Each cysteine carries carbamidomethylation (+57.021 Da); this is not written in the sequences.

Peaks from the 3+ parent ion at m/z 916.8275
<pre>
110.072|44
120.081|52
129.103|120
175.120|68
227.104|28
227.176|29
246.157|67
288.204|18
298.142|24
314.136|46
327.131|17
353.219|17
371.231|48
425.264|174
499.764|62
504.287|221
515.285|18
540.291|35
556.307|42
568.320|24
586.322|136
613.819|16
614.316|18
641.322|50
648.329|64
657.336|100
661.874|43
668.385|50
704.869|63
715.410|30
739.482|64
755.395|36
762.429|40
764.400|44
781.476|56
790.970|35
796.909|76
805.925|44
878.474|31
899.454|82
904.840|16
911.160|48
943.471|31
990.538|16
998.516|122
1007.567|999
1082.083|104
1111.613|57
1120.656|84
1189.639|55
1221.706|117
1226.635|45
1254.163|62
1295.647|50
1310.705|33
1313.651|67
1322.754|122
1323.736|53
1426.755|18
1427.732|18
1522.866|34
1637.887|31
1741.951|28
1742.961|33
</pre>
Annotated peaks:
ion	m/z
y1 +R	175.120
y2 +L	288.204
y3 +H	425.264
y4 +D	540.291
y5 +K	668.385
y6 +L	781.476
y8 +PE	1007.567
y8²⁺	504.287
y9 +I	1120.656
y10 +T	1221.706
y11 +T	1322.754
y11²⁺	661.874
y13 +SL	1522.866
y14 +D	1637.887
y19²⁺	1082.083
y22²⁺ +GSA	1189.639
y23²⁺ +E	1254.163
y24²⁺ +L	1310.705
b3 +KLE	371.231
b5 +GS	515.285
b6 +A	586.322
b9 +PTD	899.454
b10 +V	998.516
b10²⁺	499.764
b11 +L	1111.613
b11²⁺	556.307
b12 +D	1226.635
b12²⁺	613.819
b13 +S	1313.651
b13²⁺	657.336
b14 +L	1426.755
b15²⁺ +T	764.400
b17 +TI	1741.951
y8-NH3	990.538
b3-H2O	353.219
b6-H2O	568.320
b13-H2O	1295.647
b13-H2O²⁺	648.329
b14-H2O²⁺	704.869
b15-H2O²⁺	755.395
b16-H2O²⁺	805.925
prec-NH3³⁺	911.160
internal PE	227.104
internal PTD	314.136
imm. H	110.072
b12²⁺ isotope	614.316
b17 isotope	1742.961
Best hit: KLEGSAPTDVLDSLTTIPELKDHLR
Match confidence: very likely, 90%
Other contenders: none found
Bonds covered: 20 of 24
From protein: Fermitin family homolog 3 (FERMT3, Q86UX7)
Organism: Homo sapiens
Residues whose order the peaks leave open: G4-S5, P7-D9, P18-E19

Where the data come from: The sample derives from Homo sapiens. The experiment used HCD for fragmentation.